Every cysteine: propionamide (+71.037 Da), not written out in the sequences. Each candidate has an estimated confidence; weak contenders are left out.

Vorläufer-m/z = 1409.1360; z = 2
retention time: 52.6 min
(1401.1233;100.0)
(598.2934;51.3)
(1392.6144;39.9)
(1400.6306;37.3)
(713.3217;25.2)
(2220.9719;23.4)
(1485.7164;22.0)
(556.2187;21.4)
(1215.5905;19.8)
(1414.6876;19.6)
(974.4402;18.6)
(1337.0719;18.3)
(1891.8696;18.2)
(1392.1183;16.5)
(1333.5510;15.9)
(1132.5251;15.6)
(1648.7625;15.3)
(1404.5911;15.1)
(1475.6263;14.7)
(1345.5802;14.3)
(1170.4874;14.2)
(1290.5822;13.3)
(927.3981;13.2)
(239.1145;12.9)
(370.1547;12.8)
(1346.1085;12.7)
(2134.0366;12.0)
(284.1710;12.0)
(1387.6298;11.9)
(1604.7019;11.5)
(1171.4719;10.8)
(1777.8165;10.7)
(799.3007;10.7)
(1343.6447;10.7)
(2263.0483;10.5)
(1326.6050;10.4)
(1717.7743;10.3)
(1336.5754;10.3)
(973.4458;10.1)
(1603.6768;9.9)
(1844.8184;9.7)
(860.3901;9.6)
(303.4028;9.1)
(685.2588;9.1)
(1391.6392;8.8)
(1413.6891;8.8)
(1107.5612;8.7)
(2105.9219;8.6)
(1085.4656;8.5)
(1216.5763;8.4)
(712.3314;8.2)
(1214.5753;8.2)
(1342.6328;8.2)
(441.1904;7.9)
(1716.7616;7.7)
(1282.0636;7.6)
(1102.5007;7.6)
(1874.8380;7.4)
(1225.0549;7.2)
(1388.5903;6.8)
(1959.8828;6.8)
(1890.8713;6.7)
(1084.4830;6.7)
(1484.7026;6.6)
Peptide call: THMADENKNEYAAQLQNFNGEQHK (99%)
Modifications: none; Molecular formula: C118H177N37O42S; Mass error: +0.1 ppm; Matched intensity: 50%; Backbone bonds with an ion: 17 of 23; Source protein: Formin-binding protein 1-like (FNBP1L, Q5T0N5); Protein positions: 179-202; Protein's organism: Homo sapiens
Peak labels: {"y2": 284.1710, "y5": 598.2934, "y6": 712.3314, "y8": 973.4458, "y10": 1214.5753, "y11": 1342.6328, "y12": 1413.6891, "y13": 1484.7026, "y16": 1890.8713, "b2": 239.1145, "b3": 370.1547, "b4": 441.1904, "b5": 556.2187, "b6": 685.2588, "b7": 799.3007, "b8": 927.3981, "b10": 1170.4874, "b11": 1333.5510, "b12": 1404.5911, "b13": 1475.6263, "b14": 1603.6768, "b15": 1716.7616, "b16": 1844.8184, "b18": 2105.9219, "y9-17": 1084.4830, "p-17^2+": 1400.6306, "y11 isotope": 1343.6447, "p-17^2+ isotope": 1401.1233, "b15 isotope": 1717.7743}

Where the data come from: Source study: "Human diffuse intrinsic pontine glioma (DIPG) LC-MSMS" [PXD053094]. Sample origin: Homo sapiens. Enzyme used for proteolysis: trypsin. Which instrument and fragmentation? Q Exactive HF and HCD.